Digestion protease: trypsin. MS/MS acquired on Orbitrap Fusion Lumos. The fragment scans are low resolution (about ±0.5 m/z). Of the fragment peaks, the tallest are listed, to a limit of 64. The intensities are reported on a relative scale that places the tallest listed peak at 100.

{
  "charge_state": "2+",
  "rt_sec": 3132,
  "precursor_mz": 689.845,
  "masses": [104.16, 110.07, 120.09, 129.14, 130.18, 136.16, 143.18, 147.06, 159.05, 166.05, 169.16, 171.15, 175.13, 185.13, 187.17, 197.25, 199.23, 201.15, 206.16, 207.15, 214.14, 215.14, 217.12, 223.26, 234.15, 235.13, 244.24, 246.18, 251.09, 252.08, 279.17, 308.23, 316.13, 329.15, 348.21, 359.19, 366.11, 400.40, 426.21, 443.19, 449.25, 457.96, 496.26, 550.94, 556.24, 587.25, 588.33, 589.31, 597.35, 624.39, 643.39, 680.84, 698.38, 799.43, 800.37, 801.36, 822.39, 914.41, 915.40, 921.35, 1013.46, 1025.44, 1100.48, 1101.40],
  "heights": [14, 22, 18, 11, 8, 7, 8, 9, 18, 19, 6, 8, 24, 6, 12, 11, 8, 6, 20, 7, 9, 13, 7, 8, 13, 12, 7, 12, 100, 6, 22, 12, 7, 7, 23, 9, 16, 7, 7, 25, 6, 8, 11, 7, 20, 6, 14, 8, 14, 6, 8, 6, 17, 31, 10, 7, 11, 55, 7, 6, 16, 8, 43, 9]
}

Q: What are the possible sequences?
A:
1) MFSVDTTTHLAR, probability 0.99

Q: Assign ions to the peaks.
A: a2+ (251.09), y8+ (914.41), y10+ (1100.48), y7+ (799.43), y1+ (175.13), b3-H2O+ (348.21), b2+ (279.17), H immonium (110.07), F immonium (120.09), y6+ (698.38), b3+ (366.11), y9+ (1013.46), y5+ (597.35), y2+ (246.18), y4+ (496.26), y7+ M+1 (800.37), y10+ M+1 (1101.40), y3+ (359.19), y8++ (457.96), y10++ (550.94), y8+ M+1 (915.40), y7++ (400.40), y11++ (624.39), precursor-H2O++ (680.84)

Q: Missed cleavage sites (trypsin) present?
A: No site was missed.

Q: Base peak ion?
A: That's a2+ at m/z 251.09, in other words the first 2 residues (MF), charge 1+, minus CO.

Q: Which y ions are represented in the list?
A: y1, y2, y3, y4, y5, y6, y7, y8, y9, y10 and y11.